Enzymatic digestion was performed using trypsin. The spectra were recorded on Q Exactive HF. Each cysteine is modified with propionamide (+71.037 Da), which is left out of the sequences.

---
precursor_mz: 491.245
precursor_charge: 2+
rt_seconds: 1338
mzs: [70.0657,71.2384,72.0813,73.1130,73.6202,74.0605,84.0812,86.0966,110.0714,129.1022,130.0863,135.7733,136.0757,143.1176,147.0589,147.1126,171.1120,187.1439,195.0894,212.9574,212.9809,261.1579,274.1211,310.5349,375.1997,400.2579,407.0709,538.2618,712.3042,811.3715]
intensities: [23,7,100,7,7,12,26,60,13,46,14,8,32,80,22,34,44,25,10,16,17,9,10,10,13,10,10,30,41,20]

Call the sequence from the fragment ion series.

For precursor m/z 491.245 and charge 2+: neutral mass 980.475 Da.

Stepping through the y ions from the C-terminus, beginning from water plus a proton (19.018):
y1 147.1126: +128.0948 = K
y2 261.1579: +114.0453 = N
y3 375.1997: +114.0418 = N
y4 538.2618: +163.0621 = Y
y5 712.3042: +174.0424 = C(+71.04)
y6 811.3715: +99.0673 = V
Taking the last y ion from MH+ leaves 170.11 = perhaps A + V, or G + L/I (order unknown)

From these steps alone: [170.11]VCYNNK.

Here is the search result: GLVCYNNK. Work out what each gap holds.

The gap of 170.11 is GL, calculated 170.106.
Its calculated mass is 980.475 Da, and the precursor gives 980.475.

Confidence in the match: secure
Annotated peaks:
immonium V 72.0813
immonium K-NH3 84.0812
immonium L/I 86.0966
y_1-H2O 129.1022
y_1-NH3 130.0863
immonium Y 136.0757
a_2 143.1176
y_1 147.1126
b_2 171.1120
y_2 261.1579
int. VC 274.1211
y_3 375.1997
y_4 538.2618
y_5 712.3042
y_6 811.3715